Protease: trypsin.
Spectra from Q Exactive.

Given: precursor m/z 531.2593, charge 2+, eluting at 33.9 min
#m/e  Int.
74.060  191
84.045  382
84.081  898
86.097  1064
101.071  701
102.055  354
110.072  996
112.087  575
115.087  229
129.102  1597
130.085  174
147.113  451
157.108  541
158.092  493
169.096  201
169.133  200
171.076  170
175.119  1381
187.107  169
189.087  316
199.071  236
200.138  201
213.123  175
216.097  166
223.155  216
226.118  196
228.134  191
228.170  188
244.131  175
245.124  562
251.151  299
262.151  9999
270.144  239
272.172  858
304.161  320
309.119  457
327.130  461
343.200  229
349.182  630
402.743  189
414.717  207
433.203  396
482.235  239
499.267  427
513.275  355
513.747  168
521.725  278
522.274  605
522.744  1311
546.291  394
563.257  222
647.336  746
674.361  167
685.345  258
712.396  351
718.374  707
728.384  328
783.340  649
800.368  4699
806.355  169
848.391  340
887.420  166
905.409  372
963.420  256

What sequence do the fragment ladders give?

The precursor ion at m/z 531.2593 carries charge 2+, so its neutral mass is 1060.504 Da.

y fragments, read from the C-terminus, starting with one water and one proton (19.018):
y1 175.119: +156.101 = R
y2 262.151: +87.032 = S
y4 563.257: +301.106 = a gap that fits D + W (order open)
y 905.409: +342.152 = an unresolved gap
Last y -> MH+ (whole peptide): 156.10 = R

b series read N-terminus first; origin at a proton (1.007):
b 499.267: +498.260 = an unresolved gap
b 685.345: +186.078 = W
b 800.368: +115.023 = D
How far from the last b ion to MH+ minus water? 243.13 = a gap that fits D + K, or R + S (order open)

Reading, N- to C-terminus: R[342.152 Da]WDSR (unresolved stretches are given as masses).

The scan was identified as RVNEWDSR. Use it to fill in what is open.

Gap 342.152 -> VNE (342.154)
Total: 1060.505 Da calculated, 1060.504 Da from the precursor.

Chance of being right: 99%
Annotated peaks: immonium E-18 = 84.045, immonium E = 102.055, immonium R-17 = 112.087, y1-18 = 157.108, y1-17 = 158.092, y1 = 175.119, y2-17 = 245.124, y2 = 262.151, b4-17 = 482.235, b4 = 499.267, p-17^2+ = 522.744, y4 = 563.257, b5 = 685.345, b6-17 = 783.340, b6 = 800.368, y7 = 905.409